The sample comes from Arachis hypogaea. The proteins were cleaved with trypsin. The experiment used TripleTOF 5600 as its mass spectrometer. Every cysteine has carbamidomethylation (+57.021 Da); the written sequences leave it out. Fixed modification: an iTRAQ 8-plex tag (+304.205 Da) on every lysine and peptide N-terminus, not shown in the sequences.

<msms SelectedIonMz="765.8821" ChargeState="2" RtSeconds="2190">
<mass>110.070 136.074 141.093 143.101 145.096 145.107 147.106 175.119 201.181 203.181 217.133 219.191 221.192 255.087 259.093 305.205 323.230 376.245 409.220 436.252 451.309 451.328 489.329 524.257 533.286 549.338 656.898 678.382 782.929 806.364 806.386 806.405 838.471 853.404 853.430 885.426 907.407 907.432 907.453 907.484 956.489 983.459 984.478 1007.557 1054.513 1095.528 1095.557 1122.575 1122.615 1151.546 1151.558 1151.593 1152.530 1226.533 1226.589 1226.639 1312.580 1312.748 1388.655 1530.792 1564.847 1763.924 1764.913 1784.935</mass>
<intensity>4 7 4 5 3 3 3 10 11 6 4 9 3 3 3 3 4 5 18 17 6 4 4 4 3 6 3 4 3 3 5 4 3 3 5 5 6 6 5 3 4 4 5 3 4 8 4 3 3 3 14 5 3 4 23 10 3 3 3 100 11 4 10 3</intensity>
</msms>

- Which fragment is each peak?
  175.119 → y1
409.220 → y3
524.257 → y4
853.404 → y7
1095.528 → y9
436.252 → b1
549.338 → b2
678.382 → b3
1007.557 → b6
1122.575 → b7
136.074 → immonium Y

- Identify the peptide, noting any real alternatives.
  MIESLEDYAR (firm, 99%)

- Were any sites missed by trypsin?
  Missed sites: 0.